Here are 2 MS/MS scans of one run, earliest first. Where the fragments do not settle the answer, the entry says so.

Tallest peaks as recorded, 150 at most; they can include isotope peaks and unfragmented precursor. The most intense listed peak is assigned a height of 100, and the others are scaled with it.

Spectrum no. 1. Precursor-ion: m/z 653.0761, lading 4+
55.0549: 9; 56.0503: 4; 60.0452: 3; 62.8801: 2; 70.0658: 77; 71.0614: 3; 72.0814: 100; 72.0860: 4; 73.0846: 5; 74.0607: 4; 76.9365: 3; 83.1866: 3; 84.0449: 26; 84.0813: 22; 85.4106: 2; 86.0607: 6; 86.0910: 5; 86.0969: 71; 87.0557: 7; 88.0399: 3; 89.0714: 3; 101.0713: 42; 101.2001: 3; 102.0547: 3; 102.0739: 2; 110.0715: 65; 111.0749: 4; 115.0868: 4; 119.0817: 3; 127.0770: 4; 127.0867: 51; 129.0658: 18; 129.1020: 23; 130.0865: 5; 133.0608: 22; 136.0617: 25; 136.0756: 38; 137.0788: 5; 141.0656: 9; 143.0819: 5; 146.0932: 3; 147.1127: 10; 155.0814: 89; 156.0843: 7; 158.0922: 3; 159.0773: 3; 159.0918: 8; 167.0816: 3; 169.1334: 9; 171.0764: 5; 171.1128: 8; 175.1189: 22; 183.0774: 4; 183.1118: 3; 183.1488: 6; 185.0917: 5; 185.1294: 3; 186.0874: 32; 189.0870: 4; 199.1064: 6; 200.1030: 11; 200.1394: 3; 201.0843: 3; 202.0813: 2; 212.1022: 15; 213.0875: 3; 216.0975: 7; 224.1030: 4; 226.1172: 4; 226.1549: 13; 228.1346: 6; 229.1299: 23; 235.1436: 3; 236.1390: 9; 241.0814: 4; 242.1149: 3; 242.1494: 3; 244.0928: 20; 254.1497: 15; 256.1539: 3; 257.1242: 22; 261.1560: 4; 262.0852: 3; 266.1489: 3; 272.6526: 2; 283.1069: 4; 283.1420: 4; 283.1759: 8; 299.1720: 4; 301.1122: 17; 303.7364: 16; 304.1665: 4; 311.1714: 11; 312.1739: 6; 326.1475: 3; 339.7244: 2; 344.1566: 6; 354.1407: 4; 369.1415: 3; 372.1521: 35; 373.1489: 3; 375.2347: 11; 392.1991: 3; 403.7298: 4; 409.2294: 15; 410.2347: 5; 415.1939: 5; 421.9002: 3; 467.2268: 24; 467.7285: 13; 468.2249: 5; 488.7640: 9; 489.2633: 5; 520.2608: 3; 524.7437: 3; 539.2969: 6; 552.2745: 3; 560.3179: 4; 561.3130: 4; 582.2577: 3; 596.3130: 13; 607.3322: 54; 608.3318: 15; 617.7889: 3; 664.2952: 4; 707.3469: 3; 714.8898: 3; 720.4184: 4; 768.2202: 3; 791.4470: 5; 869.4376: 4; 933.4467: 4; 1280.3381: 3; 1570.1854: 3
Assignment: QEQQHQQQQASQAQVAALPTPHR
ID confidence: uncertain
Next best: none close
Fragment assignments: 72.0814 = imm. V; 70.0658 = imm. P; 86.0969 = imm. L/I; 110.0715 = imm. H; 607.3322 = y5; 101.0713 = a1; 84.0449 = imm. E-18; 175.1189 = y1; 608.3318 = y5 isotope; 409.2294 = y3; 73.0846 = imm. V isotope; 410.2347 = y3 isotope; 791.4470 = y7; 415.1939 = int QQAS; 74.0607 = imm. T; 241.0814 = b2-17; 304.1665 = y5(2+); 111.0749 = imm. H isotope; 299.1720 = int AQV; 720.4184 = y6; 102.0547 = imm. E; 158.0922 = y1-17; 60.0452 = imm. S; 242.1494 = int VAA; 392.1991 = y3-17; 582.2577 = b9(2+); 326.1475 = b5(2+); 714.8898 = y14-18(2+); 369.1415 = b3-17; 617.7889 = b10(2+); 102.0739 = a1 isotope

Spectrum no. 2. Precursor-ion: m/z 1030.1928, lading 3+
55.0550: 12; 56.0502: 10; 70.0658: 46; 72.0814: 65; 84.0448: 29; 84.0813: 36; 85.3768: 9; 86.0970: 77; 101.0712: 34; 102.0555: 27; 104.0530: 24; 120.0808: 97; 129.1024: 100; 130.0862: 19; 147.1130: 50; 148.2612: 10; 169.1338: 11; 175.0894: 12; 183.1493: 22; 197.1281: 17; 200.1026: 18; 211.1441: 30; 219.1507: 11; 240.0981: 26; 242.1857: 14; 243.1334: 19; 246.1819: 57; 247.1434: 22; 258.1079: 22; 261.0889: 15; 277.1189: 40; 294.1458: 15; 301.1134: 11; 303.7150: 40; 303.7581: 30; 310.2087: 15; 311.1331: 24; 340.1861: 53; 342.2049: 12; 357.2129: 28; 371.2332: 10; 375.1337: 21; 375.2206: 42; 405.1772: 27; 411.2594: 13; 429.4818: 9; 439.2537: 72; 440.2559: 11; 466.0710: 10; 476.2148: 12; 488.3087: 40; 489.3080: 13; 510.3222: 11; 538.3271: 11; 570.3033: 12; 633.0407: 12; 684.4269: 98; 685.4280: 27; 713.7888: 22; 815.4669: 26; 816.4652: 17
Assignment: IKETTGNEPLEVFEQAMENIMPVLEVK
ID confidence: probable
Next best: none close
Mods: none; Mass error: +1.9 ppm; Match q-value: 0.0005; From protein: Small ribosomal subunit protein uS7 (rpsG, A0A3F3HFN4)
Fragment assignments: 129.1024 = y1-18; 684.4269 = y6; 120.0808 = imm. F; 86.0970 = imm. L/I; 439.2537 = int PLEV; 72.0814 = imm. V; 246.1819 = y2; 340.1861 = int EPL; 147.1130 = y1; 70.0658 = imm. P; 375.2206 = y3; 277.1189 = int FE; 488.3087 = y4; 84.0813 = imm. K-17; 101.0712 = imm. Q; 211.1441 = int PL; 84.0448 = imm. E-18; 357.2129 = y3-18; 405.1772 = int FEQ; 685.4280 = y6 isotope; 102.0555 = imm. E; 240.0981 = int EQ-18; 815.4669 = y7; 104.0530 = imm. M; 247.1434 = int VF; 258.1079 = int EQ; 183.1493 = int PL-28; 375.1337 = int MEN; 243.1334 = int LE; 130.0862 = y1-17; 200.1026 = int QA; 197.1281 = int PV; 816.4652 = y7 isotope; 261.0889 = int ME; 242.1857 = b2; 489.3080 = y4 isotope; 342.2049 = int LEV; 476.2148 = int FEQA; 538.3271 = int PVLEV; 219.1507 = int VF-28; 440.2559 = int PLEV isotope; 169.1338 = int PV-28; 301.1134 = int GNE; 371.2332 = b3

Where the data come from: organism=Fructobacillus tropaeoli. Experimental condition: strain: CRL 2034; material: cell-free extract; medium: MRSf; time: 24 h growth; extract: size-exclusion chromatography selenium peak fraction, trypsin digest. Digestion protease: trypsin. MS2 spectra: HCD, acquired on Q Exactive HF.